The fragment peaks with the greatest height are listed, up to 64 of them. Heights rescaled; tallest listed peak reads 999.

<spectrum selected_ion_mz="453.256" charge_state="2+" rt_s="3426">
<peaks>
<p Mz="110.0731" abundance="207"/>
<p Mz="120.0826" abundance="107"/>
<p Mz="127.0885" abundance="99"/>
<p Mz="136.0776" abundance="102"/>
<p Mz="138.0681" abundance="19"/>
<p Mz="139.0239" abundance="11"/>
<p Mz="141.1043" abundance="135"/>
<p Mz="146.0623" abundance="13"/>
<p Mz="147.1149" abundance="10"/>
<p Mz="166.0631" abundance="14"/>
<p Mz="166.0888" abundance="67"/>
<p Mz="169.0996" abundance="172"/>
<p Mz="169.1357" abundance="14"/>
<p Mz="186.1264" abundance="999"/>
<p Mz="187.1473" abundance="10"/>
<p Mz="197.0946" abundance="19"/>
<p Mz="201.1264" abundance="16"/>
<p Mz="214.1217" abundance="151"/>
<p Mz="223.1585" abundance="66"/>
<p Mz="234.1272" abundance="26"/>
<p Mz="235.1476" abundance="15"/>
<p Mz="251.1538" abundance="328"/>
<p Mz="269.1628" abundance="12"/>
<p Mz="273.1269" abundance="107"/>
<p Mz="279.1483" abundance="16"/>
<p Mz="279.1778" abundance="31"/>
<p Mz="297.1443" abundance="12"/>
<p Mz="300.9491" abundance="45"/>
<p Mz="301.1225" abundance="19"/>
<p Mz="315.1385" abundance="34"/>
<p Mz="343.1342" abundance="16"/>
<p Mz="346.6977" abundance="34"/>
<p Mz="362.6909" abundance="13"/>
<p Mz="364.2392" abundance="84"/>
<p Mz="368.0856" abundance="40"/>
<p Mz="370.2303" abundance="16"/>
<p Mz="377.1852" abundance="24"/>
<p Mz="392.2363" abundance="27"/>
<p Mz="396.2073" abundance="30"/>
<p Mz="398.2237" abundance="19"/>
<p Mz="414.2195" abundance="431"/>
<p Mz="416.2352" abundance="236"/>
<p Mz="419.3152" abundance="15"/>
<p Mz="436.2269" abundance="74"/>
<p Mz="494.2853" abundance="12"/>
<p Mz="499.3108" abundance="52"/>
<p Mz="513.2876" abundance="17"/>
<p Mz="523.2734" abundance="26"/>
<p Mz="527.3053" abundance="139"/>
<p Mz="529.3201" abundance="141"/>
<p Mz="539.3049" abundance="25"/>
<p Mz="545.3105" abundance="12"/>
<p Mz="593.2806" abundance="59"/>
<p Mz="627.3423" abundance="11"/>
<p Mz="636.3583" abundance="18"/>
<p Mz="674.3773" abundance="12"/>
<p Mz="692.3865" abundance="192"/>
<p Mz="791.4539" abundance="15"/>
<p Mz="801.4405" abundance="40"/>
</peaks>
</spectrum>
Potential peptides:
1. NVYLHLF	98%
Calculated mass: 904.4807 Da
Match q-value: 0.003
Observed mass: 904.497 Da
Termini: one end was not made by the enzyme
Annotation: 110.0731 [immonium H] | 120.0826 [immonium F] | 136.0776 [immonium Y] | 166.0888 [y1] | 186.1264 [a2] | 197.0946 [b2-NH3] | 214.1217 [b2] | 223.1585 [internal LH-CO] | 251.1538 [internal LH] | 279.1778 [y2] | 346.6977 [y5²⁺] | 364.2392 [internal LHL] | 377.1852 [b3] | 398.2237 [y3-H2O] | 414.2195 [internal YLH] | 416.2352 [y3] | 513.2876 [internal VYLH] | 527.3053 [internal YLHL] | 529.3201 [y4] | 692.3865 [y5] | 791.4539 [y6]

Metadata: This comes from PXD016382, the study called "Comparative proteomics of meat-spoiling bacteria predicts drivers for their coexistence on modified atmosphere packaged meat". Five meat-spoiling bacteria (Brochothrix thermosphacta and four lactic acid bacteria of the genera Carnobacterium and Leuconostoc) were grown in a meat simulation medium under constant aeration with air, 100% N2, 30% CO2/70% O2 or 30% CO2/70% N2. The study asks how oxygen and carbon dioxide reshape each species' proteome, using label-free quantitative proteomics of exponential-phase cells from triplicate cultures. Sample conditions: material: bacterial cells; medium: meat simulation medium; time: exponential growth phase. Protein digestion was performed with trypsin. Note that the data were acquired on Q Exactive HF-X with HCD fragmentation.